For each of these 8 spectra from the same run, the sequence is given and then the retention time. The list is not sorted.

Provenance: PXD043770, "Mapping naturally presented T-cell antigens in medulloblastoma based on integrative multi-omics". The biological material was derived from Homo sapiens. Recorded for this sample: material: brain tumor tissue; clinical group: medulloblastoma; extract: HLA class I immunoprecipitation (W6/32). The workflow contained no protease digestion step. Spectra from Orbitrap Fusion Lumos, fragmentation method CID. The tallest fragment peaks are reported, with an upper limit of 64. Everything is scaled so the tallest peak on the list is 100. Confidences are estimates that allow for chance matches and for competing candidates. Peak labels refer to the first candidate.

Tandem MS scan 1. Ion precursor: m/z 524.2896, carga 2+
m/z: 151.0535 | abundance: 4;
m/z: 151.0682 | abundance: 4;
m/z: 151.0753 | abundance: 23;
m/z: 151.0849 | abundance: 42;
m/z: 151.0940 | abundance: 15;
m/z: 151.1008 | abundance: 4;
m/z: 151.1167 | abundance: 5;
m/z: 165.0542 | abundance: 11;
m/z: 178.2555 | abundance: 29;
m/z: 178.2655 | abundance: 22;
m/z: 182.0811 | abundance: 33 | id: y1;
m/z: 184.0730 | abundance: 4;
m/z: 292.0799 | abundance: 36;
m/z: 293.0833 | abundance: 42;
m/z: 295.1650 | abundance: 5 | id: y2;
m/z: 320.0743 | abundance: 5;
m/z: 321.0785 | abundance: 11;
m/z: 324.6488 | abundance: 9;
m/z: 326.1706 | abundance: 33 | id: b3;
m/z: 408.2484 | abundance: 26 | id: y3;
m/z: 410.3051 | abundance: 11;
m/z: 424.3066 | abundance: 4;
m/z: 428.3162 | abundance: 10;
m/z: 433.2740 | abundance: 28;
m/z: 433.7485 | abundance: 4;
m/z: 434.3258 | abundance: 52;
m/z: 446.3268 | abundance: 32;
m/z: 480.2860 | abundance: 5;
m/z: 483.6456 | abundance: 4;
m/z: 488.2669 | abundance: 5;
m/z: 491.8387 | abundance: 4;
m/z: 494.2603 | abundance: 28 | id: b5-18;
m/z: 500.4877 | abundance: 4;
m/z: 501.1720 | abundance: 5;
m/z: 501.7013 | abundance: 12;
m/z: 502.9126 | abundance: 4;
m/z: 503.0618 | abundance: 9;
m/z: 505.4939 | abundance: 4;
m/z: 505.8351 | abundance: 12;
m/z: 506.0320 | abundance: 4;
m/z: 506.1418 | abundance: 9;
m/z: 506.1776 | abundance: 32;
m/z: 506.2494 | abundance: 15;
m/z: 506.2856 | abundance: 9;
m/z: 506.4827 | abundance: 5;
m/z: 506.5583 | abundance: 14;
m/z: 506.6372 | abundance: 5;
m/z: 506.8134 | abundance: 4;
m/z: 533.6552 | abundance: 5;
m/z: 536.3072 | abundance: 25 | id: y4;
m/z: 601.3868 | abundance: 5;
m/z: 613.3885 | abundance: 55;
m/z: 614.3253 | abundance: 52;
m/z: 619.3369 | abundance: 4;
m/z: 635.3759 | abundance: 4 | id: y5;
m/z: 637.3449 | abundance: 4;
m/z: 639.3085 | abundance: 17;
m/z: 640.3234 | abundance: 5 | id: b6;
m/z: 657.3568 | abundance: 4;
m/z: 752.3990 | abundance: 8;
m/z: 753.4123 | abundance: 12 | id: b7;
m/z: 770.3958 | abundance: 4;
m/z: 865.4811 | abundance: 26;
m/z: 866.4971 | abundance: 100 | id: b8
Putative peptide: [-17.0265]-QLTSVQLLY (85%) or VSPENIILY (15%)
More than one peptide fits the precursor and some of the fragments.
Eluted at 101.4 min

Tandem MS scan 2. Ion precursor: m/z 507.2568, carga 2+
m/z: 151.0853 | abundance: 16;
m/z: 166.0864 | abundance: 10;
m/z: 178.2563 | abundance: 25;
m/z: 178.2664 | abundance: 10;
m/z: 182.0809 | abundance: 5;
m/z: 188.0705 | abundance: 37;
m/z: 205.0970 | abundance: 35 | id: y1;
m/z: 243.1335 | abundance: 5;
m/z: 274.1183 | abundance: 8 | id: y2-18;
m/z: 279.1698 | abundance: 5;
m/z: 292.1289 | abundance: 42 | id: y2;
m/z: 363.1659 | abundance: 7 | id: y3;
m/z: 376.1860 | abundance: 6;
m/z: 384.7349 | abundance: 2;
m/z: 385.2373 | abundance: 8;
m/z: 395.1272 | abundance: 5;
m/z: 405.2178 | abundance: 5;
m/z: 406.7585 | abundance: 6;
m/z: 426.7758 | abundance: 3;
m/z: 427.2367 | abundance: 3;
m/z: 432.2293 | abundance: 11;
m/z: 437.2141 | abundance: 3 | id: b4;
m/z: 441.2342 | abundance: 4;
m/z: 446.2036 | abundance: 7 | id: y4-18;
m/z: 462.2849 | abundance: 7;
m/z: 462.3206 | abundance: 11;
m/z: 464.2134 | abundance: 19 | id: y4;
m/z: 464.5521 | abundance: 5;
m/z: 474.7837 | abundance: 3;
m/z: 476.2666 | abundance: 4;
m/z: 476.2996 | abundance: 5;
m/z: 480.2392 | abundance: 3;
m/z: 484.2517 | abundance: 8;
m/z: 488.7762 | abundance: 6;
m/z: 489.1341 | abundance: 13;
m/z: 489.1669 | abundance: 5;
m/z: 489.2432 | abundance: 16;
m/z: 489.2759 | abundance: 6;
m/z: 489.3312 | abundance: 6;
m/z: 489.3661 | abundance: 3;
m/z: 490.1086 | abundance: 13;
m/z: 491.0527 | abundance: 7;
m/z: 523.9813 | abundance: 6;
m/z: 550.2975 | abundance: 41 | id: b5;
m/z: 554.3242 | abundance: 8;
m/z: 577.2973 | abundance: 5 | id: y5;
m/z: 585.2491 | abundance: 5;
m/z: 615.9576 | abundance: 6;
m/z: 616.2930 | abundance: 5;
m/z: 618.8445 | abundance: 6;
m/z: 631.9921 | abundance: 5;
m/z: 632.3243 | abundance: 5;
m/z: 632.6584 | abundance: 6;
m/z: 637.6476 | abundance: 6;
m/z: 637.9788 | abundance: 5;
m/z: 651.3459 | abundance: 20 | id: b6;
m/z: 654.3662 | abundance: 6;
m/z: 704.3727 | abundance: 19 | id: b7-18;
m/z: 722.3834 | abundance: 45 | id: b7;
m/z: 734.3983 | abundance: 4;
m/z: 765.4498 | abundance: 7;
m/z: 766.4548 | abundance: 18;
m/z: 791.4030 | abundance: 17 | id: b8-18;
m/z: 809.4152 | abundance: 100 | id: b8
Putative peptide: ADHLLTASW (99%)
Eluted at 55.9 min

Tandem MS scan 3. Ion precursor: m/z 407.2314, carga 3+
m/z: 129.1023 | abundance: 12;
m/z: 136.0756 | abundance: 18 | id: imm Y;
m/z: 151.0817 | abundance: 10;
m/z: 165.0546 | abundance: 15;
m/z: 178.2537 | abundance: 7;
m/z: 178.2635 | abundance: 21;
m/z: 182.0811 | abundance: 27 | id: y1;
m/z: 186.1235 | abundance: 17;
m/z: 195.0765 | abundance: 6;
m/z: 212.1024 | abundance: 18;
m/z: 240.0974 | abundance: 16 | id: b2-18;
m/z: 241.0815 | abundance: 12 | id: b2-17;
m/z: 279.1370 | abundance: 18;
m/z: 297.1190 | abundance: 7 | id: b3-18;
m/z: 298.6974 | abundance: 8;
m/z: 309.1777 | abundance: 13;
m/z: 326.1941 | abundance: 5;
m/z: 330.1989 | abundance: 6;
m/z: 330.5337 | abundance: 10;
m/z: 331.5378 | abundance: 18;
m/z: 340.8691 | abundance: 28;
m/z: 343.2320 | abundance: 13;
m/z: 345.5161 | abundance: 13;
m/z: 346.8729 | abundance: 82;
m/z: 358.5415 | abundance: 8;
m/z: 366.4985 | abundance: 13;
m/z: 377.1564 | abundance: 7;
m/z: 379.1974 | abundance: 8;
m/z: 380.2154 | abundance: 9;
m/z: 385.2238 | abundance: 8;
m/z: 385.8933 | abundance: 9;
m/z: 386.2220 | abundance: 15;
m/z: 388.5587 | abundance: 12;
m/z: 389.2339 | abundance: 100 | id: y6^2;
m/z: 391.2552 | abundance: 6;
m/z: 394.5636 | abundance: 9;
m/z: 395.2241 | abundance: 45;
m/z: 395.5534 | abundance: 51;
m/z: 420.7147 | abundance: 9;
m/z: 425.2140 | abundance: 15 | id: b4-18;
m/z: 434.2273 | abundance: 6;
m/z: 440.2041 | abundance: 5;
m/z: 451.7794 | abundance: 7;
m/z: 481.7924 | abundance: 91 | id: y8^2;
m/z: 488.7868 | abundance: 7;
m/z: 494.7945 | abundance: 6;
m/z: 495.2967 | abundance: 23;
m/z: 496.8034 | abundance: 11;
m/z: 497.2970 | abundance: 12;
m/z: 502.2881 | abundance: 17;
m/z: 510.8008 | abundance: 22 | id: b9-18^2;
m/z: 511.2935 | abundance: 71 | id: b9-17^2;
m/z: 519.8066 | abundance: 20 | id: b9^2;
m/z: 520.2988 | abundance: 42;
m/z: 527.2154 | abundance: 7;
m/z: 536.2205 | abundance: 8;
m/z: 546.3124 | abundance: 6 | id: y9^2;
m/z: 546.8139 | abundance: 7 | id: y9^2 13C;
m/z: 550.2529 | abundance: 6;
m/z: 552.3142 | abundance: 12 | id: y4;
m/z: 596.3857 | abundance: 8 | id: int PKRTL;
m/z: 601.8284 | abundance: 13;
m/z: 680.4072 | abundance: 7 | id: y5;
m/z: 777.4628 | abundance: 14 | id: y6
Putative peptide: QEGKPKRTLY (99%)
Eluted at 17.8 min

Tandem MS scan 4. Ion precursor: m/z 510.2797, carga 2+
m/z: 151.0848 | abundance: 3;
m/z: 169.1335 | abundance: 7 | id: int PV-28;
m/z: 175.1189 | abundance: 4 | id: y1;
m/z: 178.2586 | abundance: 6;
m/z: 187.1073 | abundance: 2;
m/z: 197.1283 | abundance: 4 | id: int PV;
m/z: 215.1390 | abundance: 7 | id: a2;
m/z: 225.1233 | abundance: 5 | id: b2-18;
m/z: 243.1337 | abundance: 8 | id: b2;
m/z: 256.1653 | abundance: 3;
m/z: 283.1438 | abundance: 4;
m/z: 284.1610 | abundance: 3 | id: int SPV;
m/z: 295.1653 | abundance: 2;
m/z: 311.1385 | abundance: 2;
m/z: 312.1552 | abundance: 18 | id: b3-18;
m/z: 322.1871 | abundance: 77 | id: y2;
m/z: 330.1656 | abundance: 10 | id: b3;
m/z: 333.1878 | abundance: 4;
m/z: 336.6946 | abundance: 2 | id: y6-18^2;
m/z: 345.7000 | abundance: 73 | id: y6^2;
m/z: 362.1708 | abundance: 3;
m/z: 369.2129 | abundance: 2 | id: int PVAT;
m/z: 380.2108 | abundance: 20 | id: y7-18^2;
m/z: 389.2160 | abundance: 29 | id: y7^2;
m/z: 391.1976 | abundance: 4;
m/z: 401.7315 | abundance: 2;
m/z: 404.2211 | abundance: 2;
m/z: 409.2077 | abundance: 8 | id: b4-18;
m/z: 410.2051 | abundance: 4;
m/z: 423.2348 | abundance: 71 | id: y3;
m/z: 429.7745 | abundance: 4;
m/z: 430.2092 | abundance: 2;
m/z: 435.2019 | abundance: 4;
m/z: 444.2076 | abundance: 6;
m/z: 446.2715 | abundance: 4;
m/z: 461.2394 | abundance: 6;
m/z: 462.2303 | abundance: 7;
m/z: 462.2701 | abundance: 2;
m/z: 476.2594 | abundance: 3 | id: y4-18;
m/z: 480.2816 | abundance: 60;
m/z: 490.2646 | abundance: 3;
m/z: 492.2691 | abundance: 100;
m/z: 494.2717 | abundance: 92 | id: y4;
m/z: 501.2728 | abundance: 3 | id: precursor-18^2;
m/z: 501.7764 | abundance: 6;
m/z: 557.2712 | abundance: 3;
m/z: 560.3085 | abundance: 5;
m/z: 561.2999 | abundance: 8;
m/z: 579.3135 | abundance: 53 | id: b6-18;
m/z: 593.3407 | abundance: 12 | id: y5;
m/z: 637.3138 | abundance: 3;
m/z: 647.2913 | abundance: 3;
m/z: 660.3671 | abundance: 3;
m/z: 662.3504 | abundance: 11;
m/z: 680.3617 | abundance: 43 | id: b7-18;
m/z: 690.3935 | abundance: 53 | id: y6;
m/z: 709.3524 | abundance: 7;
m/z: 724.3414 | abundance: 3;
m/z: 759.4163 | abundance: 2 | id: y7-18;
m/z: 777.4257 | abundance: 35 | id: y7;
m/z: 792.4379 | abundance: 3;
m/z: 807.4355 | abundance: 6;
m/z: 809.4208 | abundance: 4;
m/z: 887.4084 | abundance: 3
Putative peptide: ELSPVATFR (99%)
Eluted at 47.5 min

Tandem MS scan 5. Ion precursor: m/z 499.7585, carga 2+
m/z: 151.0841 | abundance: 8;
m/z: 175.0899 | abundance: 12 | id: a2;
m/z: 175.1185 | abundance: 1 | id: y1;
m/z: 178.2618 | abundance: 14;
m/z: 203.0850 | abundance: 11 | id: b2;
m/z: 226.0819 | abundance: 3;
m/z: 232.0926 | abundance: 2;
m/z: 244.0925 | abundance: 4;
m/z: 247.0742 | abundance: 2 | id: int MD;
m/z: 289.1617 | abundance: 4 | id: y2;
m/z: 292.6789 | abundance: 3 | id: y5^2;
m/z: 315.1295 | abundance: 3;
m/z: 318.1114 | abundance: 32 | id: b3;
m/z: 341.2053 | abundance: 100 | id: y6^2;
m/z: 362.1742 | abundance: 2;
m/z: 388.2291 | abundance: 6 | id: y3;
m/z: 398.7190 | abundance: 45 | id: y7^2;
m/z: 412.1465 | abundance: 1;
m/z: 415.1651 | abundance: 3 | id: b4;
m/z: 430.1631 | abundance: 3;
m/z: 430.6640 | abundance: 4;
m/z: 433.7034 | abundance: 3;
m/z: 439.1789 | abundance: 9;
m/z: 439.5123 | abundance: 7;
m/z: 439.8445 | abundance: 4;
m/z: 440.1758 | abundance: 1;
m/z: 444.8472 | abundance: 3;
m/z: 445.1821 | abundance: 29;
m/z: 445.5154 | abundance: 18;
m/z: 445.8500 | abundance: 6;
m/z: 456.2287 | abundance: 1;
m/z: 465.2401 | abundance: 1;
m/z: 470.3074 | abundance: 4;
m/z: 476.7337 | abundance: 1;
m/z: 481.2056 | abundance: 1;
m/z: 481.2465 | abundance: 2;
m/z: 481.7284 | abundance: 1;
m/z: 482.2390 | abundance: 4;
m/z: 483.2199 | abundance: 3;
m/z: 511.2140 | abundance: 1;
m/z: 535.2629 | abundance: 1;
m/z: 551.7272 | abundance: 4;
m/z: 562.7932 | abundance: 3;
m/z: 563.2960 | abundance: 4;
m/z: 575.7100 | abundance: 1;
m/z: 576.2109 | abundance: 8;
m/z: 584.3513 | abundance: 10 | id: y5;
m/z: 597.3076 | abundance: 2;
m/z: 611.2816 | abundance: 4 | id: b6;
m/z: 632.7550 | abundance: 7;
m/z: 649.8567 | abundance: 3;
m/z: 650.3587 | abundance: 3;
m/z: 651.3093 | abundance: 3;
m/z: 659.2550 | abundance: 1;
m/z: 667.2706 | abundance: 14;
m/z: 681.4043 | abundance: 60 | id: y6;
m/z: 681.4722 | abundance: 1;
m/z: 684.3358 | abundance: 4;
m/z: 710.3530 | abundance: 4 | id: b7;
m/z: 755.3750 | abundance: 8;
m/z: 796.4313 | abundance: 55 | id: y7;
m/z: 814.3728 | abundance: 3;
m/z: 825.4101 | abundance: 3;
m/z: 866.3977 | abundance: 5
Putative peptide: AMDPPVVNR (99%)
Eluted at 33.7 min

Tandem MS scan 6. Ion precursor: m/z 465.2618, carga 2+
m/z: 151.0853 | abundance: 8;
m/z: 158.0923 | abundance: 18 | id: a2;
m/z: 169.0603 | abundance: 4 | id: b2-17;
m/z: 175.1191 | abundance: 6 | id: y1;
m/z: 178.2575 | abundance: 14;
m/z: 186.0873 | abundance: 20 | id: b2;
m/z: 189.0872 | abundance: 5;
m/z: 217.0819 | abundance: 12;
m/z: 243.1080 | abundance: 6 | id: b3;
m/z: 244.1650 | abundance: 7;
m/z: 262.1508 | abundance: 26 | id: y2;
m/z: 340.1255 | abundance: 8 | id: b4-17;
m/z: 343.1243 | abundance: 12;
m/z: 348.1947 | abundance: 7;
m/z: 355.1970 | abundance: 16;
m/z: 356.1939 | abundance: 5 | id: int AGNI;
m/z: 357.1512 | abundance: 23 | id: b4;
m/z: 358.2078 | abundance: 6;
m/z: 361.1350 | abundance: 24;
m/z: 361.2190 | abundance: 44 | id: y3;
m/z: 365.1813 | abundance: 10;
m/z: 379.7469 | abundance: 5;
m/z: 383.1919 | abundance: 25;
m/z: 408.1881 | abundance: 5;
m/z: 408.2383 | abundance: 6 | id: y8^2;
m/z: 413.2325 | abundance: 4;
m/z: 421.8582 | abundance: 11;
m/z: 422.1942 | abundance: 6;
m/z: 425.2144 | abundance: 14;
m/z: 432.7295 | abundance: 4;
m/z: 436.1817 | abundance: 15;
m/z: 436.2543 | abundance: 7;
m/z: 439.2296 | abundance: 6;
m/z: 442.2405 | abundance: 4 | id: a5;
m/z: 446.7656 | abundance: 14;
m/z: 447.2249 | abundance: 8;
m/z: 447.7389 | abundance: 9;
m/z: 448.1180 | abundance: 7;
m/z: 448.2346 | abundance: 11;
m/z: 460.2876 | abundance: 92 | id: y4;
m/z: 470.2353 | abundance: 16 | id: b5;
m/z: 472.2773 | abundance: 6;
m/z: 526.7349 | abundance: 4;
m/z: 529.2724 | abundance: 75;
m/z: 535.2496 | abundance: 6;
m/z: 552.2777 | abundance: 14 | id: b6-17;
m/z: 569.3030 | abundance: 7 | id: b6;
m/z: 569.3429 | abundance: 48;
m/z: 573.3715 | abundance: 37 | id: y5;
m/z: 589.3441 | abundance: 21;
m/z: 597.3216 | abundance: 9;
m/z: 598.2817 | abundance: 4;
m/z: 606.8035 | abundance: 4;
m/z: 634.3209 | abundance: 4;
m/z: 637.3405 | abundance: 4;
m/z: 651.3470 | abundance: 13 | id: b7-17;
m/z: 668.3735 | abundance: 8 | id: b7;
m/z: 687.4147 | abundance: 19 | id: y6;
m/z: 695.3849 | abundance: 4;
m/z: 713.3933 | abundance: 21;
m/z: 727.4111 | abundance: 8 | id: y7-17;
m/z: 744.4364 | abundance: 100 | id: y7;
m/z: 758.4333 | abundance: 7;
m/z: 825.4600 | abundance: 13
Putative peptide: NAGNIVVSR (99%)
Eluted at 26.4 min

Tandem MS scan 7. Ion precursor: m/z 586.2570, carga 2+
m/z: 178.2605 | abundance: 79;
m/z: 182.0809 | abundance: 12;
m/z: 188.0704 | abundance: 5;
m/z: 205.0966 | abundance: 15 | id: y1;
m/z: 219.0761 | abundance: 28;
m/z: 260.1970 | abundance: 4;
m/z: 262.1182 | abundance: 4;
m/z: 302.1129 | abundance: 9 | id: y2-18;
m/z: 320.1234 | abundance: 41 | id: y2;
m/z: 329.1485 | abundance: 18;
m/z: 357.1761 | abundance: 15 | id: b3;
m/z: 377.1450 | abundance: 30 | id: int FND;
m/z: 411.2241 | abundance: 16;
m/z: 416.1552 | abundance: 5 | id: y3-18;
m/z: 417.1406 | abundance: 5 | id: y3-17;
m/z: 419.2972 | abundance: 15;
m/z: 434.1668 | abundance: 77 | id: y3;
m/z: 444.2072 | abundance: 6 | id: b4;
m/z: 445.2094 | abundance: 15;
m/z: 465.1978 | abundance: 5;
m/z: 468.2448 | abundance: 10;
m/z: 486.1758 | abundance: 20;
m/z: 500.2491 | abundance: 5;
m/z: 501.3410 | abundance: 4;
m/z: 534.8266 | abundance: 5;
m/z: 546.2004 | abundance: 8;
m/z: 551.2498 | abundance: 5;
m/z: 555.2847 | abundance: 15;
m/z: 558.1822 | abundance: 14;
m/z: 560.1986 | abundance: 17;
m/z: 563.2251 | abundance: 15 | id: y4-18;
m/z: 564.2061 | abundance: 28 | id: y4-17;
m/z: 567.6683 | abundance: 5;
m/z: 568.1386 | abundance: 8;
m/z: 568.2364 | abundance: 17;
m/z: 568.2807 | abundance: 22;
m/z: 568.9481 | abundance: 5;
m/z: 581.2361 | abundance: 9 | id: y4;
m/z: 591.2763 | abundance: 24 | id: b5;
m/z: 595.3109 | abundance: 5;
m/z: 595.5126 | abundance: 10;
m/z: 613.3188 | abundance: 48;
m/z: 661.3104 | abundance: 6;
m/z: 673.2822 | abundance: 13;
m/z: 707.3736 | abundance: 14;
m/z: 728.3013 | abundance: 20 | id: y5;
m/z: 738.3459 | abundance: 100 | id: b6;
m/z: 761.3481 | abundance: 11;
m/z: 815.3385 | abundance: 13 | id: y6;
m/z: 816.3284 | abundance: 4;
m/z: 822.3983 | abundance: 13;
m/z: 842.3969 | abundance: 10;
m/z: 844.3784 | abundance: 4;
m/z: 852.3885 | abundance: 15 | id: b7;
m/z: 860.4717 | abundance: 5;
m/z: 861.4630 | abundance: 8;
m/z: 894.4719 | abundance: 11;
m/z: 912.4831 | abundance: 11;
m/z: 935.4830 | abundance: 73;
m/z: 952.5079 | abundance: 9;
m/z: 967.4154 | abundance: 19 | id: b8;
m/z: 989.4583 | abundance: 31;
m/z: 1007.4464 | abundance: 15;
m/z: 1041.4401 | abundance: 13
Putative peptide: VEQSFFNDW (99%)
Eluted at 79.3 min

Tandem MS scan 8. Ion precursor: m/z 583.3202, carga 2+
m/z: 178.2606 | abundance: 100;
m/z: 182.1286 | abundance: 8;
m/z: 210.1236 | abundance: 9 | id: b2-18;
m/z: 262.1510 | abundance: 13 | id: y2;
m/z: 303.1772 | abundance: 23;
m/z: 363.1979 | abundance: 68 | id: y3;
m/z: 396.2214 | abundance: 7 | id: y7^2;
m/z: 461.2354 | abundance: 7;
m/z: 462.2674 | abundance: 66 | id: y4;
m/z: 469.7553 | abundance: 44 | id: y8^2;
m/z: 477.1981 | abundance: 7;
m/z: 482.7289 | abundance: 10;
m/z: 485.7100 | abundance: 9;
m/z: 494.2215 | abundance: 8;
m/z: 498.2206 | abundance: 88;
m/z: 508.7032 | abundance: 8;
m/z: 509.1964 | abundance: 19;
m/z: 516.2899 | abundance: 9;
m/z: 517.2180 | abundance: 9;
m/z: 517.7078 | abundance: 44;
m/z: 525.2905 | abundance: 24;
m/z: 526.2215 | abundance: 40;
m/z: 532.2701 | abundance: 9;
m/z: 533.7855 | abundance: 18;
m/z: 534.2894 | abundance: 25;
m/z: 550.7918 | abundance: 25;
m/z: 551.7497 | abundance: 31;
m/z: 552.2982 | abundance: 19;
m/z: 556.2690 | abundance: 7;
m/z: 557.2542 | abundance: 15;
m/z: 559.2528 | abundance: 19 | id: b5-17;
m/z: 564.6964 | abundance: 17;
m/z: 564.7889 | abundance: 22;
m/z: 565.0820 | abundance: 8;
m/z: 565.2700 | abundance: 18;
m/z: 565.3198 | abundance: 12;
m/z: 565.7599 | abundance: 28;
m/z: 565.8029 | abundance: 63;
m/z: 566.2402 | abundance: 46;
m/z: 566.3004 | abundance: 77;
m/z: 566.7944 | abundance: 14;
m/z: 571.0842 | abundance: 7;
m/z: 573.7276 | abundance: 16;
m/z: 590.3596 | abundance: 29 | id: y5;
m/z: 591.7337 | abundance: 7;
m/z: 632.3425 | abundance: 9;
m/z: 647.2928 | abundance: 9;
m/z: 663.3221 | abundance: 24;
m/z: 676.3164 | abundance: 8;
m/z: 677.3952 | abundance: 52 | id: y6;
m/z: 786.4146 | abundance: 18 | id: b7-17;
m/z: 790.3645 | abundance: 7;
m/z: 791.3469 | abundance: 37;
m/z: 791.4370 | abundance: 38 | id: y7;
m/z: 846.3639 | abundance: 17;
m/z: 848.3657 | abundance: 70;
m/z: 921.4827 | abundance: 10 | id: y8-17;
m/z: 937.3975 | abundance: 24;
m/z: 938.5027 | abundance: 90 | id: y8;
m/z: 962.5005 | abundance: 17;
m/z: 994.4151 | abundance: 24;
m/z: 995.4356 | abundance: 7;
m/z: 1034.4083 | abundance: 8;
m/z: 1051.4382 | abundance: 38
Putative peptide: QVFNSKVTSR (99%)
Another precursor seems to contribute: GNFGGSRNM[+15.9949]GGP/2 at m/z 583.75, with 647.29 -> y6; 676.32 -> b7; 791.35 -> y8; 848.37 -> y9; 937.40 -> b9; 994.42 -> b10; 995.44 -> y10; 1051.44 -> b11
Eluted at 23.9 min